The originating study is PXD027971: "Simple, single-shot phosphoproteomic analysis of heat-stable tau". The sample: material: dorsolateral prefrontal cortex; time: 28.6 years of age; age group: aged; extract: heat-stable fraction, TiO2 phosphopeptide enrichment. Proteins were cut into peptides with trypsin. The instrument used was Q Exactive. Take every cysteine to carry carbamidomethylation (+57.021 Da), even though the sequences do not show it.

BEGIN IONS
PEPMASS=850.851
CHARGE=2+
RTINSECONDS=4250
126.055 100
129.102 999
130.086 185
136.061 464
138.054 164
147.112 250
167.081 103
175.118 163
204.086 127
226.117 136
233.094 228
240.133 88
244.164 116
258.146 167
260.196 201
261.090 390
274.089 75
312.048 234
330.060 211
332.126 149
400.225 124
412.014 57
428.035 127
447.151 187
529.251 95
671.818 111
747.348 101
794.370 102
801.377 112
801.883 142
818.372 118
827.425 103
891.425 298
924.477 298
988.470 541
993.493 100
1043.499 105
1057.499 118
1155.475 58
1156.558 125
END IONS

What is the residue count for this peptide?
It has 15 residues.

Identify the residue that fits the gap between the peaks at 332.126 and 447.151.
The spacing of 115.025 matches aspartate (D), whose residue mass is 115.027.

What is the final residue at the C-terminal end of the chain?
Lysine [K].

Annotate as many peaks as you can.
y1-H2O (129.102), y1-NH3 (130.086), y1 (147.112), a2 (233.094), y2 (260.196), b2 (261.090), b3 (332.126), b4 (447.151), y10-H3PO4^2 (529.251), y13-H3PO4^2 (671.818), y7 (794.370), y8-CH4SO (827.425), y8 (891.425), y9-CH4SO (924.477), y9 (988.470), y10-H3PO4 (1057.499), y10 (1155.475), y11-H3PO4 (1156.558)

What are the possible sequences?
MEADVS[Phospho]PPSM[Oxidation]QGDLK
Probability: 0.99
Alternatives: none

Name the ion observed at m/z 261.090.
That's b2 at m/z 261.090, in other words the first 2 residues (ME), charge 1+.